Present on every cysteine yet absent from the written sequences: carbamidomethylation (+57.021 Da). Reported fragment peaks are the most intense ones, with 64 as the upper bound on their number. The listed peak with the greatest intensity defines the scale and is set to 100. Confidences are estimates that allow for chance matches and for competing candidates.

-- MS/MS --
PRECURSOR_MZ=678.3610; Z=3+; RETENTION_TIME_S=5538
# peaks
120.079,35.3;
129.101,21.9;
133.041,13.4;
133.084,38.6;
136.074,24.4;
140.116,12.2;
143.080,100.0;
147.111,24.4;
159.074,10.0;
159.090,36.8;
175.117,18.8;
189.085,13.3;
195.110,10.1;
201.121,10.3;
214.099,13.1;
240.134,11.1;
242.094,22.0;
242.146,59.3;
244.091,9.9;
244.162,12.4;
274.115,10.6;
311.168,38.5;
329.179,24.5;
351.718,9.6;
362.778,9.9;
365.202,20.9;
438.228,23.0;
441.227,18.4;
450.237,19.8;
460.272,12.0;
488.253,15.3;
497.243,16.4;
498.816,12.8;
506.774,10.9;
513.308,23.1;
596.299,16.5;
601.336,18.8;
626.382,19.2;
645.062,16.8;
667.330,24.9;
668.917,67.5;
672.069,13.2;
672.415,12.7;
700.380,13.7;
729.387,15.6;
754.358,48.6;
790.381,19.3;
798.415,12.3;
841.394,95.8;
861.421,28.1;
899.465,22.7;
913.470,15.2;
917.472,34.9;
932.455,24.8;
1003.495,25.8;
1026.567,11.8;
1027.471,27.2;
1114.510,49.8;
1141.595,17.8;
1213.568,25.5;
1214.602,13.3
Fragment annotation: {"F immonium": 120.079, "y(1)-H2O+": 129.101, "y(1)+": 147.111, "internal SLQ-H2O": 311.168, "internal SLQ": 329.179, "b(6)++": 365.202, "b(8)-H2O++": 450.237, "y(4)+": 460.272, "b(4)+": 488.253, "b(9)-H2O++": 506.774, "b(5)+": 601.336, "b(6)+": 729.387, "y(7)+": 790.381, "b(7)-H2O+": 798.415, "y(8)+": 861.421, "b(8)-H2O+": 899.465, "b(8)+": 917.472, "y(9)+": 932.455, "y(10)+": 1003.495}
Proposed peptide: RFPSLQSTIAAASNEALEK (99%)
Chemical formula: C88H145N25O30 | Matched intensity: 29% | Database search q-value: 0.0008 | Precursor neutral mass: 2032.061 Da | Order taken from the database: R1-S4, S7-T8, S13-E15, A16-E18

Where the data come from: Conditions of this sample: organism: Nicotiana benthamiana. Cleavage enzyme: trypsin. MS/MS on Orbitrap Exploris 480, fragmentation by HCD.